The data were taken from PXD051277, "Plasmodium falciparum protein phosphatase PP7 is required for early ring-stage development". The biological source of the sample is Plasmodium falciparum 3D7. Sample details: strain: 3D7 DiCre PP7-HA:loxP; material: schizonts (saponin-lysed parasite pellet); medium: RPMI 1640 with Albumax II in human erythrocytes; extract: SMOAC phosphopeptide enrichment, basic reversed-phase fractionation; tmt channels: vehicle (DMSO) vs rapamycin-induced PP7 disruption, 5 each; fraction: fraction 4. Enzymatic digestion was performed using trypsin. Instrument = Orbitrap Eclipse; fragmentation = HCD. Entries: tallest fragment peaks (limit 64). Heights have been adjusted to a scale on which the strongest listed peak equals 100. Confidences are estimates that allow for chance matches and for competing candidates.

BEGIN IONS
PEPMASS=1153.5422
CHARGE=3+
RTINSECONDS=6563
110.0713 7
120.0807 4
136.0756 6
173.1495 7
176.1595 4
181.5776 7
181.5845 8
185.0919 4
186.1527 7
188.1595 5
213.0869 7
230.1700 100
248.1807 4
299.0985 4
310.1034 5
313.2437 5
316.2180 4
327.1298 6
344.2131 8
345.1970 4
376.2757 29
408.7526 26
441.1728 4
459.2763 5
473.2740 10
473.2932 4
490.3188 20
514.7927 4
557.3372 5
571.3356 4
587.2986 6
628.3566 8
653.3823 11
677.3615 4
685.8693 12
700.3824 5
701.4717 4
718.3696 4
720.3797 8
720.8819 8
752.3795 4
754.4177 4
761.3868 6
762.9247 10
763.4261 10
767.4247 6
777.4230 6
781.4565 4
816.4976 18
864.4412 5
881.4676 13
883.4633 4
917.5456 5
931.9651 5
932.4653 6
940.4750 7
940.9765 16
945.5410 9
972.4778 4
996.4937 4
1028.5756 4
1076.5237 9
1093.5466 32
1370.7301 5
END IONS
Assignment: [TMT6plex]-NK[TMT6plex]DEM[Oxidation]LNDS[Phospho]LET[Phospho]DIIPDNNYNK[TMT6plex] (almost certain, 99%)
Calculated mass: 3457.5970 Da | Share of listed intensity explained: 59% | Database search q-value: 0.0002 | Protein: Uncharacterized protein (PF3D7_0621100, C6KT49) | Location: 1262-1283 | Protein's organism: Plasmodium falciparum
Peaks accounted for:
230.1700 → cleaved tag
1093.5466 → y7
376.2757 → y1
408.7526 → b3^2+
490.3188 → y2
816.4976 → b3
881.4676 → y5
653.3823 → y3
473.2740 → b4^2+
1076.5237 → y7-NH3
945.5410 → b4
344.2131 → b1
767.4247 → y4
136.0756 → immonium Y
327.1298 → PDN internal
1370.7301 → b8-CH4SO
864.4412 → y5-NH3
917.5456 → a4
996.4937 → y6
441.1728 → PDNN internal
701.4717 → b2
1028.5756 → b5-CH4SO
473.2932 → y2-NH3
316.2180 → a1
752.3795 → b9-H3PO4^2+